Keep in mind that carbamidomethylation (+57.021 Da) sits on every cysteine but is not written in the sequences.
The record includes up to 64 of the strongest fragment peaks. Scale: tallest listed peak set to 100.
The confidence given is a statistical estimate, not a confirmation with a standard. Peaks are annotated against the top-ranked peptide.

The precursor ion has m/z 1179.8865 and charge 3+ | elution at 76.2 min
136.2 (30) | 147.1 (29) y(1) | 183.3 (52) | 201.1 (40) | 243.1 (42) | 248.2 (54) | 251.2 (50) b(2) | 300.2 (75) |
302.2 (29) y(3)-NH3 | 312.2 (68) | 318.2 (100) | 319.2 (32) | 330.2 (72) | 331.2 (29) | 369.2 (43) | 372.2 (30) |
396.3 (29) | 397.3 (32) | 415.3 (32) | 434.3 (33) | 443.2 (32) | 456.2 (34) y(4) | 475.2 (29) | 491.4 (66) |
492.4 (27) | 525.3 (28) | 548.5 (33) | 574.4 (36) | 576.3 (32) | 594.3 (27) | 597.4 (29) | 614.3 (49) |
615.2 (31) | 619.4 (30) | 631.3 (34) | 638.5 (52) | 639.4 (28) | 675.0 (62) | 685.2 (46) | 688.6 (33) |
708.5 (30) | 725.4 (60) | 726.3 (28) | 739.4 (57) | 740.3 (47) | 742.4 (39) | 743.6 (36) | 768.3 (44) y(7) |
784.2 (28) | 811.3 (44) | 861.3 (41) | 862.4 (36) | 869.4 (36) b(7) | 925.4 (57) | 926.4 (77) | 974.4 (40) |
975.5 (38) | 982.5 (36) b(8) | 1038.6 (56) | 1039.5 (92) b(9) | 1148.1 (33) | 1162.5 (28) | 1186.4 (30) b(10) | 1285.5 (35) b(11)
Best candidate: HISCQNEIGM(+15.99)VPISEEEVTQEDVENVVHTAK
Confidence in the match: 90%
Mods: oxidation on M10
Theoretical neutral mass: 3536.6399 Da
Backbone bonds with an ion: 9 of 30

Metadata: The sample analysed here came from Salmonella phage SPN3US. Conditions of this sample: material: cells; medium: M9CA medium with glucose. The enzyme used for digestion was trypsin. Instrument of acquisition: Orbitrap Fusion Lumos. Low-resolution MS/MS; allow 0.5 m/z on fragment masses.